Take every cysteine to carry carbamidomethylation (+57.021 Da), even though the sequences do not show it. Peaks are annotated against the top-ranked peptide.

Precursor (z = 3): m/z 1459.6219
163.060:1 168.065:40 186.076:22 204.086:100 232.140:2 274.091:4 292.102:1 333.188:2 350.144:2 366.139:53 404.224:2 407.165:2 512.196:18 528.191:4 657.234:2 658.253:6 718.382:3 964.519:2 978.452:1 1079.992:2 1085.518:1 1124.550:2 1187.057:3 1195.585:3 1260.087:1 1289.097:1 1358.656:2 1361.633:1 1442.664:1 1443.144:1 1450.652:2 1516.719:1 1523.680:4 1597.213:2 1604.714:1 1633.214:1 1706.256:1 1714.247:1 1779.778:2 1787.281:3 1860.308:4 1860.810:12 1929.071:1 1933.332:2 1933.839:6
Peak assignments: 232.140 is y2, 333.188 is y3, 404.224 is y4, 718.382 is y7, 964.519 is y9, 1124.550 is y10, 1195.585 is y11, 1358.656 is y12, 1516.719 is y14, 978.452 is y18^2, 1442.664 is y13-NH3, 168.065 is HexNAc-2H2O, 186.076 is HexNAc-H2O, 204.086 is HexNAc, 274.091 is NeuAc-H2O, 292.102 is NeuAc, 366.139 is HexHexNAc, 512.196 is HexHexNAcFuc, 528.191 is Hex2HexNAc, 657.234 is HexHexNAcNeuAc, 1085.518 is Y0^2, 1187.057 is Y1^2, 1260.087 is Y1+Fuc^2, 1361.633 is Y2+Fuc^2, 1450.652 is Y4^2
Best match: ITPNNNGTYACFVSNLATGR carrying about 2206 Da of N-glycan of unsettled composition, taking the precursor as the M+1 isotope peak 90%

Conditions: The peptides result from digestion with trypsin. Precursors were fragmented using HCD.